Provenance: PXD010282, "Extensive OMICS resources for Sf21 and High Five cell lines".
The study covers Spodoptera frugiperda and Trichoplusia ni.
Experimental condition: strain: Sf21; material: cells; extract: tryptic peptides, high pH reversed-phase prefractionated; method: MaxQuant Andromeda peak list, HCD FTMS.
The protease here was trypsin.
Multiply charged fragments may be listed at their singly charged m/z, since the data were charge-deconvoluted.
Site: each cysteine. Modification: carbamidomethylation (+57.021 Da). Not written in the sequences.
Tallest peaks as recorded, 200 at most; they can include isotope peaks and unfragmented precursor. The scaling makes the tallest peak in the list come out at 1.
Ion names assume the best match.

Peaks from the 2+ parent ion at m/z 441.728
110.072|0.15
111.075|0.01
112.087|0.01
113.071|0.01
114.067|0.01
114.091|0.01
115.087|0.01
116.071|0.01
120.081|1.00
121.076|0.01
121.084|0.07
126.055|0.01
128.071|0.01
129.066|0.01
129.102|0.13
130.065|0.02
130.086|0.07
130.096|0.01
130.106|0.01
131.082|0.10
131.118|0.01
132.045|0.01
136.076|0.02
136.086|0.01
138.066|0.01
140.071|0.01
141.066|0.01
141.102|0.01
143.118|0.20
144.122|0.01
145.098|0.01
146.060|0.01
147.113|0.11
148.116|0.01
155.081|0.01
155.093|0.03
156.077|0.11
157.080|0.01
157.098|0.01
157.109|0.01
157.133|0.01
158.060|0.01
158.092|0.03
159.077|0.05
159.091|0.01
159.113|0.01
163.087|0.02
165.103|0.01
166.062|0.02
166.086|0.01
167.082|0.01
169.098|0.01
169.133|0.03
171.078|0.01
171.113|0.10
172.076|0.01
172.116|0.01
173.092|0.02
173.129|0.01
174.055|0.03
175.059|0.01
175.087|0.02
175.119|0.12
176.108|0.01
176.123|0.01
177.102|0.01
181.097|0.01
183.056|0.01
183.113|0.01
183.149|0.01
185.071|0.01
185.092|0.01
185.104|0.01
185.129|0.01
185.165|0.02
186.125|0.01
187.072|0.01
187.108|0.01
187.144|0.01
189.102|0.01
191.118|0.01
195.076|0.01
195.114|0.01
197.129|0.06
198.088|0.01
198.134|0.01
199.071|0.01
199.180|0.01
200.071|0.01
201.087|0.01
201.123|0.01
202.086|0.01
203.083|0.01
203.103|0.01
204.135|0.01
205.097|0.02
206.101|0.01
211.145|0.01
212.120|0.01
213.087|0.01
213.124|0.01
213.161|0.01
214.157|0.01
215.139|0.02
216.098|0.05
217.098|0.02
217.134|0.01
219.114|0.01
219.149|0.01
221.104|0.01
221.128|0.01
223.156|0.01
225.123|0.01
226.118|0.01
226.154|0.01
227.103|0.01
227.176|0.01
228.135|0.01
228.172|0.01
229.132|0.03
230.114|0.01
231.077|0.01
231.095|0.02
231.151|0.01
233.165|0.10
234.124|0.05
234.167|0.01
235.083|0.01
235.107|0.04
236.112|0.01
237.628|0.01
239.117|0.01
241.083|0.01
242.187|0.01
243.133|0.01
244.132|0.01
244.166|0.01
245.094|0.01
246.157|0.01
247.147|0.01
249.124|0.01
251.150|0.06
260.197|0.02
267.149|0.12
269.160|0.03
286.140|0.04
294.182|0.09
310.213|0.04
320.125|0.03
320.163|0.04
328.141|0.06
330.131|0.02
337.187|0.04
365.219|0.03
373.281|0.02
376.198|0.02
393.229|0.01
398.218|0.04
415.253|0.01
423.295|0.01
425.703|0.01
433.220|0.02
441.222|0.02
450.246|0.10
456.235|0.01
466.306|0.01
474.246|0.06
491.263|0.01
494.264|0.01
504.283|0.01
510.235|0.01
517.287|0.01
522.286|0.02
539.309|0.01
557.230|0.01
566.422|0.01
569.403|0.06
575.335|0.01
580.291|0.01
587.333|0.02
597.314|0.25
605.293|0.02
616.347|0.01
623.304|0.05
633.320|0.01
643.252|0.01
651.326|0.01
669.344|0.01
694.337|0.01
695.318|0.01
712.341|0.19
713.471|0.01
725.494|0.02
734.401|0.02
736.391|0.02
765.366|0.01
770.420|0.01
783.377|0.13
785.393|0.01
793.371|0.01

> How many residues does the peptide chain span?
The peptide is 8 residues long.

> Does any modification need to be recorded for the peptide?
Modifications to report: none.

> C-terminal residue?
R, arginine.

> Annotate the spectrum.
immonium R-NH3 (112.087); immonium F (120.081); immonium F isotope (121.084); a2 (143.118); a2 isotope (144.122); y1-H2O (157.109); y1-NH3 (158.092); internal-AD-CO (159.077); b2 (171.113); b2 isotope (172.116); y1 (175.119); y1 isotope (176.123); internal-FG-CO (177.102); internal-AD (187.072); internal-FA-CO (191.118); internal-FG (205.097); internal-FG isotope (206.101); internal-FA (219.114); y2-NH3 (229.132); y2 (246.157); b3 (286.140); internal-DFG (320.125); y3-NH3 (376.198); y3 (393.229); y4 (450.246); y5-NH3 (580.291); y5 (597.314); y6-H2O (694.337); y6-NH3 (695.318); y6 (712.341); y7-H2O (765.366); y7 (783.377)

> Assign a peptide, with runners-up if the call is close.
VADFGFAR
Conf.: 99%

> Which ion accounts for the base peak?
The peak at m/z 120.081 comes from immonium F, that is, the immonium ion of phenylalanine.

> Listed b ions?
b2 and b3.

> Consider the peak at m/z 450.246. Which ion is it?
m/z 450.246 is labelled y4, which refers to the last 4 residues (GFAR), charge 1+.

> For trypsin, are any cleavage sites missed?
Missed cleavages: none.